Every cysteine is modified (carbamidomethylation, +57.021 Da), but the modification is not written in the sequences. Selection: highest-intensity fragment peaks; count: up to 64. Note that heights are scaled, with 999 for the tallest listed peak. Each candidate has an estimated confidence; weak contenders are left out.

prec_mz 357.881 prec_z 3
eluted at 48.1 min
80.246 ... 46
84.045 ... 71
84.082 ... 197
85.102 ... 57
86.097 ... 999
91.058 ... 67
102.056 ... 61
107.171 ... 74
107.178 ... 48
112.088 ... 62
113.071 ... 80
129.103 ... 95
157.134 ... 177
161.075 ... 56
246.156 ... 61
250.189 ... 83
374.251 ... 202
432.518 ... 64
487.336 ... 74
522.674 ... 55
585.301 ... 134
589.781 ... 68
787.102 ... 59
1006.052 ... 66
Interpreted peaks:
84.045 → imm(E-H2O)
84.082 → imm(K-NH3)
86.097 → imm(L/I)
102.056 → imm(E)
112.088 → imm(R-NH3)
374.251 → y3
487.336 → y4
585.301 → b5
Proposed peptide: REAVEIAKR
Confidence in the match: good, 90%
Modified residues: none | Elemental formula: C45H82N16O14 | Calculated mass: 1070.6196 Da | Backbone bonds with an ion: 2 of 8 | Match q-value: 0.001 | Neutral mass: 1070.621 Da | Order taken from the database: R1-E5, A7-R9

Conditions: The study's record names Leishmania tarentolae and Trypanosoma cruzi cruzi. Protein digestion was performed with trypsin. Instrument = Q Exactive.